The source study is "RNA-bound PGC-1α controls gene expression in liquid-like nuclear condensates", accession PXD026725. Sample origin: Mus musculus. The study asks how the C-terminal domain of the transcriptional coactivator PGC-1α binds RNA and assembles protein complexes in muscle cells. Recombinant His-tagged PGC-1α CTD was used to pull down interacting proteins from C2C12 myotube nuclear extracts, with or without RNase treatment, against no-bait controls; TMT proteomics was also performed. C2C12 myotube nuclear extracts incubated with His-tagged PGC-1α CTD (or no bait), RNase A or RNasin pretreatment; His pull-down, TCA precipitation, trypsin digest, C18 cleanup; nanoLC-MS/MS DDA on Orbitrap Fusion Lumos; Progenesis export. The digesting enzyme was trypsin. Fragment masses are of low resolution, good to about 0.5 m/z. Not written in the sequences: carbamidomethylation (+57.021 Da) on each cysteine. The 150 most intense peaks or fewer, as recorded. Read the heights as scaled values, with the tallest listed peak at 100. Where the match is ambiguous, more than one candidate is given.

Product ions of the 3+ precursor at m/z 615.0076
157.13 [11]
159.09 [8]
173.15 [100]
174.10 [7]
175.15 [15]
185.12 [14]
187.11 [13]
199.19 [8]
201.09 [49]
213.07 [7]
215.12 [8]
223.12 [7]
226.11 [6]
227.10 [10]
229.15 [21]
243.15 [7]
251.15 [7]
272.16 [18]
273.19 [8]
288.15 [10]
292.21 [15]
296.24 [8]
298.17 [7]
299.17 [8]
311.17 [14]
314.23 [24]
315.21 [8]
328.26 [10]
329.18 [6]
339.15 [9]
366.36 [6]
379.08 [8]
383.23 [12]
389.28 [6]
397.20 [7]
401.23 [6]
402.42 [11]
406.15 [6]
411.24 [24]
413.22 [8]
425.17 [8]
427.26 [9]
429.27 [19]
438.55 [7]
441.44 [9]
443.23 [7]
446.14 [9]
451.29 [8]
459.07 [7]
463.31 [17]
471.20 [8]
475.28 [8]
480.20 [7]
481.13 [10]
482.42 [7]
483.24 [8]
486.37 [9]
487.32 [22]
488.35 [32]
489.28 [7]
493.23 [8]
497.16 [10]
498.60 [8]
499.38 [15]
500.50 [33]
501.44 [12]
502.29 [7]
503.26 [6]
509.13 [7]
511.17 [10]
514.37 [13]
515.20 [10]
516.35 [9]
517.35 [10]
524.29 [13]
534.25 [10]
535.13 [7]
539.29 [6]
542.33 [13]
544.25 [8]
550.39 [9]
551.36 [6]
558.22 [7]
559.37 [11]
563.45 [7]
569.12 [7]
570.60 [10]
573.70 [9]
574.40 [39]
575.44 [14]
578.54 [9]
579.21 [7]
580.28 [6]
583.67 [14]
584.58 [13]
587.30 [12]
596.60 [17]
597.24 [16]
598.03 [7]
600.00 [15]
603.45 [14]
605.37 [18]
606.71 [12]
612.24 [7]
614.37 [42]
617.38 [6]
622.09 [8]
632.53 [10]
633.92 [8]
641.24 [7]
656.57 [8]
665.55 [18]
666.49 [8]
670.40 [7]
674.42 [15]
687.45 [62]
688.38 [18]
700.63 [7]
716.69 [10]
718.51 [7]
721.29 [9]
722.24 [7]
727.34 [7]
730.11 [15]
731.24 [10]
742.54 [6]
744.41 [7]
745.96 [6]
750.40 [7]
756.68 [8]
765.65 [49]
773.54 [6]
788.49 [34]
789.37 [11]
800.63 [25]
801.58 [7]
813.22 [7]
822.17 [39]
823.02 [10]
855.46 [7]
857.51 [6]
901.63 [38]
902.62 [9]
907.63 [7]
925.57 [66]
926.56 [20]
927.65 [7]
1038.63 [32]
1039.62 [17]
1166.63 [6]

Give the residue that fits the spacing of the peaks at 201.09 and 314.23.
A gap of 113.14 fits leucine or isoleucine (L/I), residue mass 113.08.

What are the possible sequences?
1) SILAEYKIHNADVTLR: almost certain, 99%

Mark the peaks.
175.15 → y1
288.15 → y2
389.28 → y3
488.35 → y4
603.45 → y5
674.42 → y6
788.49 → y7
925.57 → y8
463.31 → y8(2+)
1038.63 → y9
1166.63 → y10
665.55 → y11(2+)
730.11 → y12(2+)
765.65 → y13(2+)
822.17 → y14(2+)
201.09 → b2
314.23 → b3
514.37 → b5
157.13 → y1-18
296.24 → b3-18
173.15 → a2
489.28 → y4 13C
789.37 → y7 13C
926.56 → y8 13C
1039.62 → y9 13C

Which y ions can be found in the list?
y1, y2, y3, y4, y5, y6, y7, y8, y9, y10, y11, y12, y13 and y14.

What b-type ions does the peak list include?
b2, b3 and b5.

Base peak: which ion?
Identity of m/z 173.15: a2 - the first 2 residues (SI), charge 1+, minus CO.

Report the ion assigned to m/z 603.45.
Peak m/z 603.45 -> y5: the last 5 residues (DVTLR), charge 1+.